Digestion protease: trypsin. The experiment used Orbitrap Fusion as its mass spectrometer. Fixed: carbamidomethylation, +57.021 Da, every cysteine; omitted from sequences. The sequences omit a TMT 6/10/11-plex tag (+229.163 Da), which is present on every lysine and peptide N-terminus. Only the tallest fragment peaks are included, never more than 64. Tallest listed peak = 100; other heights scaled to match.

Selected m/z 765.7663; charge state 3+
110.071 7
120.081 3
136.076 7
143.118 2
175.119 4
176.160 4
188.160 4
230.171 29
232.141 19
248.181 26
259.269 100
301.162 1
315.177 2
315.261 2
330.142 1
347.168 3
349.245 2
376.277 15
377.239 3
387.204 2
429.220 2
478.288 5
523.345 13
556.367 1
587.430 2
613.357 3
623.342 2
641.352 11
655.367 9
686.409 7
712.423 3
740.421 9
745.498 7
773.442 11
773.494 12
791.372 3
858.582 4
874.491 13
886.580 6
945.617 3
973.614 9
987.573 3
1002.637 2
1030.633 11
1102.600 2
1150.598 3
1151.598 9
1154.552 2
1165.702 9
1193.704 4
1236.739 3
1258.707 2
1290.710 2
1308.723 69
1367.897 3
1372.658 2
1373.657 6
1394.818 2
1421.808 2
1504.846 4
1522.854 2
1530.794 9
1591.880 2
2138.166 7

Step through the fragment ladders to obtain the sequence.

A neutral mass of 2294.277 Da follows from the precursor at m/z 765.7663 with charge 3+.

y series, C-terminal residue first, counted from water plus a proton (19.018):
y1 376.277: +357.259 = K(+229.16)
y2 523.345: +147.068 = F
y3 686.409: +163.064 = Y
y4 773.442: +87.033 = S
y5 874.491: +101.049 = T
y6 987.573: +113.082 = L/I
y7 1102.600: +115.027 = D
How far from the last y ion to MH+? 1192.68 = an open gap

From the N-terminus, the b series, with one proton (1.007) as its origin:
b1 587.430: +586.423 = K(+229.16) with the terminal +229.16
b? 773.494: +186.064 = a mass that would fit W, or A + D, or E + G
b? 886.580: +113.086 = L/I
b? 973.614: +87.034 = S
b? 1030.633: +57.019 = G
b? 1193.704: +163.071 = Y
b? 1308.723: +115.019 = D
b? 1421.808: +113.085 = L/I
b? 1522.854: +101.046 = T

Result: K(186.064 Da)LSGYDLTSYFK, incomplete where a mass is shown. I and L are not distinguished.

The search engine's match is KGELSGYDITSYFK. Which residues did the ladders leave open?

The gap of 186.064 is GE, calculated 186.064.
Its calculated mass is 2294.277 Da, and the precursor gives 2294.277.

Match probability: 99%
Peak labels: 376.277 y1, 523.345 y2, 686.409 y3, 773.442 y4, 874.491 y5, 987.573 y6, 1102.600 y7, 587.430 b1, 773.494 b3, 886.580 b4, 973.614 b5, 1030.633 b6, 1193.704 b7, 1308.723 b8, 1421.808 b9, 1522.854 b10, 1290.710 b8-H2O, 1504.846 b10-H2O, 1591.880 b11-H2O, 745.498 a3, 858.582 a4, 945.617 a5, 1002.637 a6, 1165.702 a7, 120.081 imm. F, 136.076 imm. Y, 230.171 tag ion